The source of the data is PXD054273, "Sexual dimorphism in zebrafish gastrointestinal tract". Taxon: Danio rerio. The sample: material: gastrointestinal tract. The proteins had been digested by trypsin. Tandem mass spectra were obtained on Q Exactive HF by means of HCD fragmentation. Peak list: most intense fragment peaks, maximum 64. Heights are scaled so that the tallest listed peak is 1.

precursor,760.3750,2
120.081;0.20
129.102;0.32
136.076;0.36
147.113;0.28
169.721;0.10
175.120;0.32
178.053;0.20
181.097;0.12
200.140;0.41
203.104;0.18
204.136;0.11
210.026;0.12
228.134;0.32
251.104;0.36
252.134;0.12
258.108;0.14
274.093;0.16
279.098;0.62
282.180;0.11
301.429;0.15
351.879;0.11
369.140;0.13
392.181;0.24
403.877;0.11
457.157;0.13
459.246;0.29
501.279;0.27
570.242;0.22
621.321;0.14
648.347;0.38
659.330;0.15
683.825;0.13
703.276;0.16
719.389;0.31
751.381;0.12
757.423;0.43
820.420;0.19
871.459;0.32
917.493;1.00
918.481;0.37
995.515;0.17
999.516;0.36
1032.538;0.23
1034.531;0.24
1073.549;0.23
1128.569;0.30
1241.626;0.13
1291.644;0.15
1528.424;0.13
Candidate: DYLEQNPEKLDR [0.99]
Modifications: none | Chemical formula: C65H102N18O24 | Calculated mass: 1518.7314 Da | Precursor mass error: +2.6 ppm | Organism: Danio rerio | Precursor neutral mass: 1518.735 Da
Peak assignments:
- 175.120: y1
- 757.423: y6
- 871.459: y7
- 999.516: y8
- 1128.569: y9
- 1241.626: y10
- 621.321: y10^2
- 279.098: b2
- 392.181: b3
- 251.104: a2
- 751.381: parent-H2O^2
- 136.076: imm. Y